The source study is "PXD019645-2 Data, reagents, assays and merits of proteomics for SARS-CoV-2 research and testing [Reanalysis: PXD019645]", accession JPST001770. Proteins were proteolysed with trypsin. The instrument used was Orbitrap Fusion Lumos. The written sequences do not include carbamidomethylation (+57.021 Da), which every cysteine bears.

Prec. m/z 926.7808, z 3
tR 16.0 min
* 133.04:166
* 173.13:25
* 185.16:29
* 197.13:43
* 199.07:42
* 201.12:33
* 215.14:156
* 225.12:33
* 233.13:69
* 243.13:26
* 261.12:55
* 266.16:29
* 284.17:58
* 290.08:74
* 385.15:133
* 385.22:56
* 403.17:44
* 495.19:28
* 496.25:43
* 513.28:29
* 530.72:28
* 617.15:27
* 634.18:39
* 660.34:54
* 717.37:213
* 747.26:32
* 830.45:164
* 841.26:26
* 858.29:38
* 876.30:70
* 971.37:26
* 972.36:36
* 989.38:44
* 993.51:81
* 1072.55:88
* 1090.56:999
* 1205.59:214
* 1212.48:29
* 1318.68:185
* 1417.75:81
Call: ELCENDDLATSLVLDPYLGFQTHK (prob. 0.99)
Modified residues: only the fixed ones
Molecular formula: C122H188N30O42S
Theoretical neutral mass: 2777.3218 Da
Matched intensity: 91%
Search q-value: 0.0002
Peak annotations: imm. C(cam) (133.04), int(SL-CO) (173.13), int(SL) (201.12), a2 (215.14), b2-H2O (225.12), int(PY-CO) (233.13), b2 (243.13), int(PY) (261.12), y2-H2O (266.16), y2 (284.17), int(CE) (290.08), b3-H2O (385.15), y3 (385.22), b3 (403.17), y4-NH3 (496.25), y4 (513.28), y5 (660.34), y6 (717.37), y7 (830.45), b7-H2O (858.29), b7 (876.30), b8-H2O (971.37), b8-NH3 (972.36), b8 (989.38), y8 (993.51), y9-H2O (1072.55), y9 (1090.56), y10 (1205.59), y11 (1318.68), y12 (1417.75)